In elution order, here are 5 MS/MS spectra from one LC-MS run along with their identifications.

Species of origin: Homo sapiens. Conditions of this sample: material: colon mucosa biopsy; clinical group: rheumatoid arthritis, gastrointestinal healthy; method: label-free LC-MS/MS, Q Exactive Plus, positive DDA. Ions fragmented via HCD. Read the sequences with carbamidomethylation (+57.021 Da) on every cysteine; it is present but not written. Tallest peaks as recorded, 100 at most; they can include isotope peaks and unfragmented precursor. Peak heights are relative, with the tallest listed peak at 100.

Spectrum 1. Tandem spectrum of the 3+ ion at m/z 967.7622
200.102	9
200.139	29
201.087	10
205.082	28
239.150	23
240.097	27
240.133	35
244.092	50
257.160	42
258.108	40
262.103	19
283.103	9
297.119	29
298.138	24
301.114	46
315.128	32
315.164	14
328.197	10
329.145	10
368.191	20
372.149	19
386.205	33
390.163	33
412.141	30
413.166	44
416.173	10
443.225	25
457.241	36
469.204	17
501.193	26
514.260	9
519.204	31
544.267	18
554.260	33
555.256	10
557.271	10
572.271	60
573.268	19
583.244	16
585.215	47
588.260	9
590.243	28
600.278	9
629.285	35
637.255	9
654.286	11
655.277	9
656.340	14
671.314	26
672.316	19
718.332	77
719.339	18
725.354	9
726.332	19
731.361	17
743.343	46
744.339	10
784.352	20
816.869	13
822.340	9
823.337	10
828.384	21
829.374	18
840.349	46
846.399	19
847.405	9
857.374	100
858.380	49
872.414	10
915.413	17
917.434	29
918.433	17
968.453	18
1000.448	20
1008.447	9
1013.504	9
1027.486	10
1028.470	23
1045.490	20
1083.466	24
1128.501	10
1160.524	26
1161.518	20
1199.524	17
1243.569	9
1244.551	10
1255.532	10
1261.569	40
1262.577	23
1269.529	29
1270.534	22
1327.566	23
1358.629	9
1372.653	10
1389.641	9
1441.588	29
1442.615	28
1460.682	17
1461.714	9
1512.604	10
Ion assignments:
200.102 → int QA
200.139 → int AK
201.087 → int AE
205.082 → y2
240.097 → b3-H2O
244.092 → y3-H2O
257.160 → int QK
258.108 → b3
262.103 → y3
283.103 → int EGN-H2O
297.119 → b4-H2O
298.138 → int PAE
301.114 → int EGN
315.128 → b4
315.164 → int GKE
328.197 → int AQK
329.145 → int AEGA
372.149 → y5-H2O
386.205 → int AGKE
390.163 → y5
413.166 → int PAEN(deam)
443.225 → b5
457.241 → int QKAE
469.204 → b10-NH3++
501.193 → y6-H2O
519.204 → y6
554.260 → b6-H2O
572.271 → b6
585.215 → int PAEN(deam)GD
590.243 → y7
629.285 → b7
655.277 → b14-NH3++
718.332 → y8
719.339 → y8 M+1
743.343 → b8
816.869 → y17++
828.384 → y9-H2O
829.374 → y9-NH3
840.349 → b9-NH3
846.399 → y9
847.405 → y9 M+1
857.374 → b9
858.380 → b9 M+1
917.434 → y10
918.433 → y10 M+1
1008.447 → b11-NH3
1027.486 → y11-H2O
1028.470 → y11-NH3
1045.490 → y11
1083.466 → b22-H2O++
1128.501 → y23-NH3++
1160.524 → y12
1161.518 → y12 M+1
1243.569 → y13-H2O
1244.551 → y13-NH3
1261.569 → y13
1262.577 → y13 M+1
1269.529 → b13
1270.534 → b13 M+1
1372.653 → y14-NH3
1389.641 → y14
1441.588 → b15
1460.682 → y15
1512.604 → b16
Interpretation: ADAGKEGNNPAEN(deam)GDAKTDQAQKAEGAGDA (0.99)
PTMs: deamidation on N13; Molecular formula: C114H181N37O52; Neutral mass: 2900.265 Da

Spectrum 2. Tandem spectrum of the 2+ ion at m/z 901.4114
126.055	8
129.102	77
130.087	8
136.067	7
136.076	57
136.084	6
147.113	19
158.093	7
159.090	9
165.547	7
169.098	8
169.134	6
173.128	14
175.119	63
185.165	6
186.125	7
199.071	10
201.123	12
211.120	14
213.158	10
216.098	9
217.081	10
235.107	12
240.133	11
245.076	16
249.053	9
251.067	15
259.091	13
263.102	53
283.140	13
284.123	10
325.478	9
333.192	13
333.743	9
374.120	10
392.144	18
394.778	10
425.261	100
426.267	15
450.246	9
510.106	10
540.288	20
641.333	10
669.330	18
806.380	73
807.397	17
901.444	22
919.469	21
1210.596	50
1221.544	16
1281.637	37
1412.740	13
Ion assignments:
158.093 → y1-NH3
175.119 → y1
216.098 → int ASG
217.081 → int DE-CO
235.107 → a2
245.076 → int DE
259.091 → int EE
263.102 → b2
374.120 → int DEE
392.144 → b3
425.261 → y3
426.267 → y3 M+1
540.288 → y4
669.330 → y5
919.469 → y7
1210.596 → y10
1281.637 → y11
Interpretation: FDEEASGFIHEDHLR (0.99)
PTMs: none; Molecular formula: C79H112N22O27; Neutral mass: 1800.808 Da

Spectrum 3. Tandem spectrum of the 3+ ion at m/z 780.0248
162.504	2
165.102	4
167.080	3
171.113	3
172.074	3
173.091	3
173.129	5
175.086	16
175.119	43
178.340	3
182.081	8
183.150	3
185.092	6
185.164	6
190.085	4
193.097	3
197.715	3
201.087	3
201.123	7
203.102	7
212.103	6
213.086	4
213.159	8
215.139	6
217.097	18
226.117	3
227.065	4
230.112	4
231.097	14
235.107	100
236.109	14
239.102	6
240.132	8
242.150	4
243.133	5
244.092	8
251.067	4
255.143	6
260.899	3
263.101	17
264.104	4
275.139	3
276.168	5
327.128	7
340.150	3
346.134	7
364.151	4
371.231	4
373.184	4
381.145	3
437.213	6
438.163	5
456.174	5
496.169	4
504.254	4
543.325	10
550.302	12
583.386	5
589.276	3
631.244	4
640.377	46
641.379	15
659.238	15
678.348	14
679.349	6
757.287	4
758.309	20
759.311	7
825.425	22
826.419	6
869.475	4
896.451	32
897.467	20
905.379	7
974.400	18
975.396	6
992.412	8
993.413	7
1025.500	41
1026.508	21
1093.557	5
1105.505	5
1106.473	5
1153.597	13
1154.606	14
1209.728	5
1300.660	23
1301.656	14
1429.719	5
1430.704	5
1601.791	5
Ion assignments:
173.091 → int TA
175.119 → y1
201.087 → int AE
203.102 → int TE-CO
212.103 → int QT-H2O
213.086 → int TE-H2O
230.112 → int QT
231.097 → int TE
235.107 → a2
236.109 → a2 M+1
242.150 → int QL
244.092 → int DQ
263.101 → b2
264.104 → b2 M+1
276.168 → int FK
346.134 → b3-H2O
364.151 → b3
437.213 → y3
504.254 → y8-H2O++
550.302 → y4
678.348 → y5
679.349 → y5 M+1
825.425 → y6
896.451 → y7
1025.500 → y8
1026.508 → y8 M+1
1153.597 → y9
1154.606 → y9 M+1
1300.660 → y10
1301.656 → y10 M+1
1429.719 → y11
1601.791 → y13
Interpretation: DFTEDQTAEFKEAFQLFDR picked at isotope +1 (0.85)
PTMs: none; Molecular formula: C105H149N25O36; Neutral mass: 2337.053 Da (M+1 peak)

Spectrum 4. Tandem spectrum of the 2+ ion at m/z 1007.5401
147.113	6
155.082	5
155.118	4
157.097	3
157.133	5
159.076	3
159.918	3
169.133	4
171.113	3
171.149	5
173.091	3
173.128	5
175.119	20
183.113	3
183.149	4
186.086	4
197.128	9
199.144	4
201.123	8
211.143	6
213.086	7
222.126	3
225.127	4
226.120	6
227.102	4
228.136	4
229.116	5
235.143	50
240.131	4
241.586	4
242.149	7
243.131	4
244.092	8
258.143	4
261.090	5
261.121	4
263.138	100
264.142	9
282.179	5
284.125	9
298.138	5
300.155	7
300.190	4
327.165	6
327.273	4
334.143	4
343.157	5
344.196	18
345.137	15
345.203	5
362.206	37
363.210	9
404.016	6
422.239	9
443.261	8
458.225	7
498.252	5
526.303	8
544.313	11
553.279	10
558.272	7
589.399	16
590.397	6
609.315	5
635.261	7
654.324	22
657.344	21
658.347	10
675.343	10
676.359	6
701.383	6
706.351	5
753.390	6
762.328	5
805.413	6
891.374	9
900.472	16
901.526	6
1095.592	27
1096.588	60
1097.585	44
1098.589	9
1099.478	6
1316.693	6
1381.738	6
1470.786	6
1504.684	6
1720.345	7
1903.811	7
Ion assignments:
147.113 → y1
169.133 → int PV-CO
171.149 → int VV-CO
173.128 → int VT-CO
183.113 → int VT-H2O
183.149 → int IP-CO
197.128 → int PV
199.144 → int VV
201.123 → int VT
211.143 → int IP
235.143 → a2
242.149 → int QI
244.092 → int DQ
258.143 → y2-NH3
263.138 → b2
264.142 → b2 M+1
282.179 → int VVT-H2O
300.190 → int VVT
344.196 → b3-H2O
345.137 → int TDQ
345.203 → b3-H2O M+1
362.206 → b3
363.210 → b3 M+1
422.239 → y3
443.261 → b4-H2O
458.225 → int TDQI
544.313 → b5-H2O
553.279 → y4
654.324 → y5
753.390 → y6
805.413 → b7
900.472 → y7
1096.588 → y9
1097.585 → y9 M+1
1098.589 → y9 M+2
Interpretation: VYVVTDQIPVFVTMFQK (0.99)
PTMs: none; Molecular formula: C96H148N20O25S; Neutral mass: 2013.066 Da

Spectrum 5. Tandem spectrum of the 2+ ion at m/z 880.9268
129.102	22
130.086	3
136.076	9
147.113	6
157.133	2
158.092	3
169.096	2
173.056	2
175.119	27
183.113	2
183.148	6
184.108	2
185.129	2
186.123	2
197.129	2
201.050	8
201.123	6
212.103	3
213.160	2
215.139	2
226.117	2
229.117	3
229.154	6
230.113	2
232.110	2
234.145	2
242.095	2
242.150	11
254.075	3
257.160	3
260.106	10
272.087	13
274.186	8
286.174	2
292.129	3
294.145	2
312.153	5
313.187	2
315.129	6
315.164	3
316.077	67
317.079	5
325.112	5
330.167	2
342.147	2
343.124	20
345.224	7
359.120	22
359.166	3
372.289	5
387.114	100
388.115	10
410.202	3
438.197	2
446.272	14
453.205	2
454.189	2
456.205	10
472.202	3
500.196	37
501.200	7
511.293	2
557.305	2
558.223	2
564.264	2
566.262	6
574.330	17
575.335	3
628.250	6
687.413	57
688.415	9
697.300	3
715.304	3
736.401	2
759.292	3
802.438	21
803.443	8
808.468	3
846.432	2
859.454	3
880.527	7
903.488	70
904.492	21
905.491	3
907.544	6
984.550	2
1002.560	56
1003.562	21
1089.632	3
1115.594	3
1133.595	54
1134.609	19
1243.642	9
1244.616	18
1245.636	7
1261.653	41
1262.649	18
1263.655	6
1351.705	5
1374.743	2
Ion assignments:
158.092 → y1-NH3
175.119 → y1
183.113 → int VT-H2O
201.123 → int VT
212.103 → int QT-H2O
229.117 → int DI
230.113 → int QT
232.110 → int QM-CO
242.150 → int IQ
257.160 → y2-NH3
260.106 → int QM
274.186 → y2
312.153 → int TDI-H2O
330.167 → int TDI
345.224 → y3
446.272 → y4
557.305 → y5-NH3
574.330 → y5
575.335 → y5 M+1
687.413 → y6
688.415 → y6 M+1
802.438 → y7
803.443 → y7 M+1
903.488 → y8
904.492 → y8 M+1
905.491 → y8 M+2
984.550 → y9-H2O
1002.560 → y9
1003.562 → y9 M+1
1115.594 → y10-H2O
1133.595 → y10
1243.642 → y11-H2O
1244.616 → y11-NH3
1261.653 → y11
1262.649 → y11 M+1
1263.655 → y11 M+2
1374.743 → y12
Interpretation: (pyro)-QDCIQMVTDIQTAVR (0.90)
PTMs: cyclisation to pyroglutamate on the N-terminus; Molecular formula: C72H121N21O26S2; Neutral mass: 1759.839 Da